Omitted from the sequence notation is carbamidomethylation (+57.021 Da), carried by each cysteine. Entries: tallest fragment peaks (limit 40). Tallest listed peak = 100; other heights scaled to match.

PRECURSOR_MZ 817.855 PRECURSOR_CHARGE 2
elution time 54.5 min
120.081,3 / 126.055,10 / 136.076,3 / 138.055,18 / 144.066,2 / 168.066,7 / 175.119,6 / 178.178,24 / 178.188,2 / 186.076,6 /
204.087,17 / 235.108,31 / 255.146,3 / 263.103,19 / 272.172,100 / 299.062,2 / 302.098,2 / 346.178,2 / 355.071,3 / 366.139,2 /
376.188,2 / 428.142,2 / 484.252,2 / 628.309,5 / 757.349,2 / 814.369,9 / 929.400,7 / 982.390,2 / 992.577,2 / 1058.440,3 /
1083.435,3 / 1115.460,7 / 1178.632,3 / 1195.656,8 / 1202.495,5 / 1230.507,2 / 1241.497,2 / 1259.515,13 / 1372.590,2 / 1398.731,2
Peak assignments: y1 +R at 175.119; y2 +P at 272.172; y4 +PD at 484.252; y6 +GS at 628.309; y7 +E at 757.349; y8 +G at 814.369; y9 +D at 929.400; y10 +E at 1058.440; y11 +G at 1115.460; y12 +S at 1202.495; y13 +G at 1259.515; y14 +L at 1372.590; b2 +DF at 263.103; b3 +L at 376.188; y2-NH3 at 255.146; y13-H2O at 1241.497; a2 at 235.108; GED internal at 302.098; imm. F at 120.081
Suggested sequence: DFLGSGEDGEGSPDPR (99%)
Modified residues: none | Calculated mass: 1633.6856 Da | Matched intensity: 64% | Cleavages seen: 12 of 15 | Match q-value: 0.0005 | Protein's organism: Mus musculus | Observed mass: 1633.695 Da | Order not fixed by the main ion series: D1-F2, G11-S12, P13-D14

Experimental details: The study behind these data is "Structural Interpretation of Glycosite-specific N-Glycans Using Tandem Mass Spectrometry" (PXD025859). The study develops StrucGP, an algorithm for interpreting site-specific N-glycan structures on intact glycopeptides from tandem mass spectra. Intact glycopeptides from mouse brain, Drosophila cells and a mixture of four standard glycoproteins were analysed, using different combinations of desalting and enrichment columns and exoglycosidase digestions (sialidase, fucosidase, hexosaminidase, galactosidase) to validate the structure assignments. Conditions of this sample: organism: Mus musculus; material: brain; treatment: fucosidase. Protease: trypsin. For these measurements the instrument was Orbitrap Fusion Lumos and fragmentation was done by HCD.